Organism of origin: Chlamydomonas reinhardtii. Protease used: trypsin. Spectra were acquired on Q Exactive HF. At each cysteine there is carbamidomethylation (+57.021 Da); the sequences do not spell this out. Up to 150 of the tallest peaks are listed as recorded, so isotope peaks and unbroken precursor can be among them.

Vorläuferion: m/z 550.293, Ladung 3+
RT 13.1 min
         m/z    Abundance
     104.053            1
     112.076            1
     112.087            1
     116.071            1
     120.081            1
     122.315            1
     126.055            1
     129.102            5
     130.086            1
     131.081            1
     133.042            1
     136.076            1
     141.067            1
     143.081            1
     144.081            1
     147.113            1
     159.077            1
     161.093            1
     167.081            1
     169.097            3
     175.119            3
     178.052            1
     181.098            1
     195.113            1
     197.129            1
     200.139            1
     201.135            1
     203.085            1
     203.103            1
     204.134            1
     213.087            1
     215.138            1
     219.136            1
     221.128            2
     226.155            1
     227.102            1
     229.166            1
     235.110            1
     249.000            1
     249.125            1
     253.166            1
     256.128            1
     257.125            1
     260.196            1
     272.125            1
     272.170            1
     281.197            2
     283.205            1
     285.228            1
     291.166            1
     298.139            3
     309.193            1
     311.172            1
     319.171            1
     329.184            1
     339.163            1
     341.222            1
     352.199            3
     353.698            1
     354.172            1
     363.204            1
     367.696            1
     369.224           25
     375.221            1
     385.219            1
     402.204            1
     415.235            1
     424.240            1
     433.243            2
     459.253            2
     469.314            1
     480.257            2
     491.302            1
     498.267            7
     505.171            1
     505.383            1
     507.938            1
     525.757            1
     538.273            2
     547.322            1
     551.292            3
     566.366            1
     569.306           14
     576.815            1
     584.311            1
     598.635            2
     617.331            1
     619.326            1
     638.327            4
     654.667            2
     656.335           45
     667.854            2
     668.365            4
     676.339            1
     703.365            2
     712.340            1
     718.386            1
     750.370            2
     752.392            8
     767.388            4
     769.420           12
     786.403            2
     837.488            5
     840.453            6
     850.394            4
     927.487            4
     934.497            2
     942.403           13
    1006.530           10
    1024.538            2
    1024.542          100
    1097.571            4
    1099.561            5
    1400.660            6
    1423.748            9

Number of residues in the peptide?
The peptide has 17 residues.

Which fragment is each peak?
- y1, 175.119
- y2, 272.170
- y3, 369.224
- y4, 498.267
- y5, 569.306
- y6, 656.335
- y7, 769.420
- y7^2, 385.219
- y8, 840.453
- y9, 927.487
- y10, 1024.542
- y11^2, 576.815
- y14, 1423.748
- y3-NH3, 352.199
- y4-H2O, 480.257
- y6-H2O, 638.327
- y7-NH3, 752.392
- y10-H2O, 1006.530
- y13-H2O^2, 667.854
- y14-H2O^2, 703.365
- int(SA-CO), 131.081
- int(SA-H2O), 141.067
- int(SA), 159.077
- int(AP), 169.097
- int(PP), 195.113
- int(AK), 200.139
- int(KP), 226.155
- int(EP), 227.102
- int(PSA), 256.128
- int(AEA), 272.125
- int(PAE), 298.139
- int(EAK-H2O), 311.172
- int(EAK), 329.184
- immonium R-NH3, 112.087

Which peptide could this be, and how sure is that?
GAPAEAKPSALSAEPPR
ID confidence: 99%